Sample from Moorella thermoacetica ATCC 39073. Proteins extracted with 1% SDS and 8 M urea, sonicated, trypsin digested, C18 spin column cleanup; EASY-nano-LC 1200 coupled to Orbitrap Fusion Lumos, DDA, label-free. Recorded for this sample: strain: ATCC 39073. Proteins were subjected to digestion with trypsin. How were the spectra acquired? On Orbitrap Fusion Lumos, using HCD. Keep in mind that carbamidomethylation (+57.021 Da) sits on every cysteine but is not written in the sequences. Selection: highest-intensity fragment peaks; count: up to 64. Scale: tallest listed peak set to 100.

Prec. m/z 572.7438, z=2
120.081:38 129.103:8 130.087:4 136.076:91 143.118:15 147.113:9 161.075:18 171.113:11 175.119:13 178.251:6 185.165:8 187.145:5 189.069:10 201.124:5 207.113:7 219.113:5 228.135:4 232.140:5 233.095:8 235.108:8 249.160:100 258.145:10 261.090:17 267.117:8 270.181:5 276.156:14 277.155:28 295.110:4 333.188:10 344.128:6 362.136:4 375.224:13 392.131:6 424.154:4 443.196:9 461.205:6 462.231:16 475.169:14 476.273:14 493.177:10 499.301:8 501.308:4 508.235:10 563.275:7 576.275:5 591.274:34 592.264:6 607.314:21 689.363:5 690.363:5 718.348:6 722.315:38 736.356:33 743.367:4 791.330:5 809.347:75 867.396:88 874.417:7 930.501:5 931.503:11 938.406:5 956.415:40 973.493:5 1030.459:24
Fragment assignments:
ion	m/z
y1 +R	175.119
y2 +G	232.140
y3 +T	333.188
y4 +E	462.231
y5 +E	591.274
y6 +M	722.315
y7 +S	809.347
y8 +F	956.415
b2 +GM	189.069
y7-H2O	791.330
y8-H2O	938.406
a2	161.075
imm. F	120.081
Interpretation: GMFSMEETGR
P(correct): 99%
Modified residues: none
Molecular formula: C46H73N13O17S2
Calculated monoisotopic mass: 1143.4689 Da
Backbone bonds with an ion: 8 of 9
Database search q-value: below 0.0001
Precursor neutral mass: 1143.473 Da
Order taken from the database: G1-M2
Apparently also in the isolation window: LYMEMTVEK (2+, m/z 572.27): y1 147.113, y2 276.156, b2 277.155, y3 375.224, y4 476.273, y5 607.314, y6 736.356, y7 867.396, y8 1030.459